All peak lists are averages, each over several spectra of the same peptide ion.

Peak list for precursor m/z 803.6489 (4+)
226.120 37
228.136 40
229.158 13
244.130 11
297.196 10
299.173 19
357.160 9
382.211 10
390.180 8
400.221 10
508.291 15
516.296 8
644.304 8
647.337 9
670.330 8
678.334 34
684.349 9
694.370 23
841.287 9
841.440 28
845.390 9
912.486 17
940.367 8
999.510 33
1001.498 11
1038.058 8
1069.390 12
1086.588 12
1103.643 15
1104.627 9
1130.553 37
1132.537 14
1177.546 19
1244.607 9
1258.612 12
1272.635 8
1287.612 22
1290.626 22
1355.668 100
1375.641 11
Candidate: IAA[+42.0470]TMDNAQKGEIM[+15.9949]PNIPQMSAFWYAVR, 0.75 / IAA[+42.0470]TM[+15.9949]DNAQKGEIMPNIPQMSAFWYAVR, 0.10
The fragments leave the site open.
Peak identities for the leading candidate:
- PQ internal, 226.12
- NI internal, 228.14
- PQM internal, 357.16
- y4, 508.29
- y11²⁺, 678.33
- y5, 694.37
- y6, 841.44
- y7, 912.49
- y8, 999.51
- y9, 1130.55
- y10, 1258.61
- b12, 1272.64
- y11, 1355.67

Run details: organism=Escherichia coli. Peptides were fragmented with HCD.